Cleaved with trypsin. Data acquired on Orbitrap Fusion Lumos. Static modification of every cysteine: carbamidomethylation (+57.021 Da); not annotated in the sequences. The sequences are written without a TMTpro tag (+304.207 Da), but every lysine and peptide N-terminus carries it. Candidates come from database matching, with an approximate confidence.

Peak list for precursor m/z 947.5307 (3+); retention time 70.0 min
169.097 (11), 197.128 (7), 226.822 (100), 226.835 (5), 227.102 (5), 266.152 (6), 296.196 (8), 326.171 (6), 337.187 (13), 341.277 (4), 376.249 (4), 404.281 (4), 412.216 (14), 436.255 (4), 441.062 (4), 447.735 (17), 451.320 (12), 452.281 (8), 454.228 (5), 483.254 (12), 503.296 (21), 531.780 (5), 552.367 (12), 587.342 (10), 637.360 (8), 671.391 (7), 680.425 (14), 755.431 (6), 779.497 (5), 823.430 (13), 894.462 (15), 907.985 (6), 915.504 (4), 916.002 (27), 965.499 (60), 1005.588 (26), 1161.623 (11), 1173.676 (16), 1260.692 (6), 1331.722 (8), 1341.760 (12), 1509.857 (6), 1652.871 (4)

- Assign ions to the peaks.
  AP internal 169.097, PV internal 197.128, PE internal 227.102, PAP internal 266.152, PVV internal 296.196, PEV internal 326.171, APAP internal 337.187, y1 451.320, b1 452.281, PEVQ internal 454.228, y6++ 503.296, y2 552.367, y8++ 587.342, b3 637.360, y10++ 671.391, y3 680.425, y12++ 755.431, y4 779.497, b5 823.430, b6 894.462, b7 965.499, y6 1005.588, b9 1161.623, y8 1173.676, b10 1260.692, b11 1331.722, y10 1341.760, y12 1509.857

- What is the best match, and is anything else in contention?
  FGQGEAAPVVAPAPAPAPEVQTK (prob. 0.99)